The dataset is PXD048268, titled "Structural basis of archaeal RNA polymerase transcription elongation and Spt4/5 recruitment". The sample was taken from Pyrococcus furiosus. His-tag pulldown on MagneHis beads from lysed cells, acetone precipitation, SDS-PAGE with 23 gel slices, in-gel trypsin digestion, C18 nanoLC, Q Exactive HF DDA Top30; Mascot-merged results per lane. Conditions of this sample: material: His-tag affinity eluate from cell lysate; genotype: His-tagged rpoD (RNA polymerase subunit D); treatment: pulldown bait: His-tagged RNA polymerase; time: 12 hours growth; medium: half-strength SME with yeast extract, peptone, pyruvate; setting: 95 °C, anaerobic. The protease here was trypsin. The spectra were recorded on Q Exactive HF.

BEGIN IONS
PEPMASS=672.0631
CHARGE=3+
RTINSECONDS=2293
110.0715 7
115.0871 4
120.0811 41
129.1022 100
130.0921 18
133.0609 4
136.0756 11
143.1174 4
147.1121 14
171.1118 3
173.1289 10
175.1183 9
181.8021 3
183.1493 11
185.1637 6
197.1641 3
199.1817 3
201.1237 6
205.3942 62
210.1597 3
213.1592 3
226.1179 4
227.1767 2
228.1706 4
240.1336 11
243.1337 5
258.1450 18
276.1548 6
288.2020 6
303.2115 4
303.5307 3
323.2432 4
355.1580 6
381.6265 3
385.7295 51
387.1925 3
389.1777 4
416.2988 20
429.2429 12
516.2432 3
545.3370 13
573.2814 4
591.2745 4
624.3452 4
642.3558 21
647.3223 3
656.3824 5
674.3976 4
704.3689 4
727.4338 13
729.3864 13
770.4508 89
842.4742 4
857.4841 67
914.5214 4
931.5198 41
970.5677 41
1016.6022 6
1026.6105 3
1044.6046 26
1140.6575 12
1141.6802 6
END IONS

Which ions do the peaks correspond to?
m/z 147.1121: y1 +K
m/z 303.2115: y2 +R
m/z 416.2988: y3 +I
m/z 545.3370: y4 +E
m/z 770.4508: y6 +PQ
m/z 385.7295: y6++
m/z 857.4841: y7 +S
m/z 429.2429: y7++
m/z 970.5677: y8 +L
m/z 1140.6575: y10 +GI
m/z 228.1706: b2 +KV
m/z 727.4338: b7
m/z 931.5198: b9 +FG
m/z 1044.6046: b10 +I
m/z 129.1022: y1-H2O
m/z 656.3824: y5-NH3
m/z 210.1597: b2-H2O
m/z 323.2432: b3-H2O
m/z 1026.6105: b10-H2O
m/z 143.1174: internal IG-CO
m/z 171.1118: internal IG
m/z 173.1289: internal SI-CO
m/z 185.1637: internal VI-CO
m/z 199.1817: internal IL-CO
m/z 201.1237: internal SI
m/z 213.1592: internal VI
m/z 226.1179: internal PQ
m/z 227.1767: internal IL
m/z 240.1336: internal IGS-H2O
m/z 243.1337: internal IE
m/z 258.1450: internal IGS
m/z 355.1580: internal PQE
m/z 624.3452: internal PQEIR
m/z 120.0811: Imm-F

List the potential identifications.
- KVIGSIEFGILSPQEIRK, very high, 99%

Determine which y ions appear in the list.
y1, y2, y3, y4, y6, y7, y8 and y10.

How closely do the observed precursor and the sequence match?
Theory gives m/z 672.0614; the error is then +2.6 ppm.